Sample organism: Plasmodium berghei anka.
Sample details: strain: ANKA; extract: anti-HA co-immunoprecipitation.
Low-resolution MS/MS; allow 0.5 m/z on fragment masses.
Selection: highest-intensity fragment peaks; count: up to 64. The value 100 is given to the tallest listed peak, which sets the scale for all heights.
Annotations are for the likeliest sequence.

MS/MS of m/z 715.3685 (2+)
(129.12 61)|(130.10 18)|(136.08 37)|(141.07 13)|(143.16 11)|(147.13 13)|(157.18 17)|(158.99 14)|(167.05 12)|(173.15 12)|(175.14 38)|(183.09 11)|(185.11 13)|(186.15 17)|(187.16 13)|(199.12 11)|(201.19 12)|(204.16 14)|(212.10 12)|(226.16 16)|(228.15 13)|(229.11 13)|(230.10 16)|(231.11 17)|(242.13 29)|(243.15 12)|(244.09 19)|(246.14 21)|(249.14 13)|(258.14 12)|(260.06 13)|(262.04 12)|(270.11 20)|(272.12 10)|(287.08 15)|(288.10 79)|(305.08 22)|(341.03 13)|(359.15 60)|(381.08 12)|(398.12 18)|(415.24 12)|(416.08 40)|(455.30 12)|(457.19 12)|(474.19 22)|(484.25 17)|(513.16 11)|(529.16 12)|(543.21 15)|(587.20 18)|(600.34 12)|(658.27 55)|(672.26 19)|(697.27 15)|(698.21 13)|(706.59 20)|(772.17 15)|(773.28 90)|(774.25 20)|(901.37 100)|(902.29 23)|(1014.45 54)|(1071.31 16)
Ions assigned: 175.14 -> y1 +R, 658.27 -> y5, 244.09 -> b2 +EN, 359.15 -> b3 +D, 416.08 -> b4 +G, 529.16 -> b5 +L, 772.17 -> b7 +NQ[+0.9840], 226.16 -> b2-H2O, 341.03 -> b3-H2O, 398.12 -> b4-H2O, 901.37 -> y7 or b8, 1014.45 -> y8 or b9, 706.59 -> prec-H2O²⁺
Top hit: ENDGLNQ[+0.9840]Q[+0.9840]IIKR (75%) / ENDGLN[+0.9840]QQ[+0.9840]IIKR (20%)
Localization is not certain.